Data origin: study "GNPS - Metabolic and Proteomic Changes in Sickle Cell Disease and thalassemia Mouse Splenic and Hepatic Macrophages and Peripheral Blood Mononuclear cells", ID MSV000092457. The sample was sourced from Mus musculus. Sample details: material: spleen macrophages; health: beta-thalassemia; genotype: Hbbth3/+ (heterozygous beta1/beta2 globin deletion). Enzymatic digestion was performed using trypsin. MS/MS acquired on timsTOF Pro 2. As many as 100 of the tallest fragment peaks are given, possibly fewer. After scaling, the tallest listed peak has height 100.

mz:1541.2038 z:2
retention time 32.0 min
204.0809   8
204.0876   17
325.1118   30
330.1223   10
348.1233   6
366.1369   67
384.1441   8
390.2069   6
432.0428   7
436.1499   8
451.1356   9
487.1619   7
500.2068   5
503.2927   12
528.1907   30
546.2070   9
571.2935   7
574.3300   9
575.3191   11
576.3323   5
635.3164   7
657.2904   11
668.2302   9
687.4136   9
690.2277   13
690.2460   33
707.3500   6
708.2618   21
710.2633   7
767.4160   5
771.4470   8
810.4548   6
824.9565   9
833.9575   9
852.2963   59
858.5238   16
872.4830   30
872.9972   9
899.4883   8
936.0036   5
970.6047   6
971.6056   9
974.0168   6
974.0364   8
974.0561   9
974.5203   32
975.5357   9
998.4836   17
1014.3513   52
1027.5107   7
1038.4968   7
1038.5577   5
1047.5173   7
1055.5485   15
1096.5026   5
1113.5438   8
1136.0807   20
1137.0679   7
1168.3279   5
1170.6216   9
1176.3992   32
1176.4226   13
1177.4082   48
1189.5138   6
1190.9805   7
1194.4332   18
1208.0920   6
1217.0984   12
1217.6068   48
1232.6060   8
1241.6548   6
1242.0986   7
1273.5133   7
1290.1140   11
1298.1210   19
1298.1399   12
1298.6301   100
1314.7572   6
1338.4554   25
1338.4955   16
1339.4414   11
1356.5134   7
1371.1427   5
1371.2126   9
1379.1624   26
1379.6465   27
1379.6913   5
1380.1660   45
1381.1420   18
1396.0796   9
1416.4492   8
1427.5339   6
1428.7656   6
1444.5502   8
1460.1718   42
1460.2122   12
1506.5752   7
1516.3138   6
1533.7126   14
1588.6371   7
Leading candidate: N[Glycan:HexNAc2Hex7]LTNQLGLLAINTR (90%)
PTMs: an N-glycan of composition HexNAc2Hex7 on N1
Chemical formula: C124H213N23O66
Monoisotopic mass: 3080.4018 Da
Mass error: -2.8 ppm
Bond coverage: 5 of 13
Protein: Myeloperoxidase (Mpo, P11247)
Peak identities:
HexNAc oxonium	204.0876
HexHexNAc oxonium	366.1369
y3	390.2069
y4	503.2927
Hex2HexNAc oxonium	528.1907
y5	574.3300
y6	687.4136
Y1 2+	872.4830
y9	970.6047
Y2 2+	974.0168
Y4 2+	1136.0807
Y5 2+	1217.0984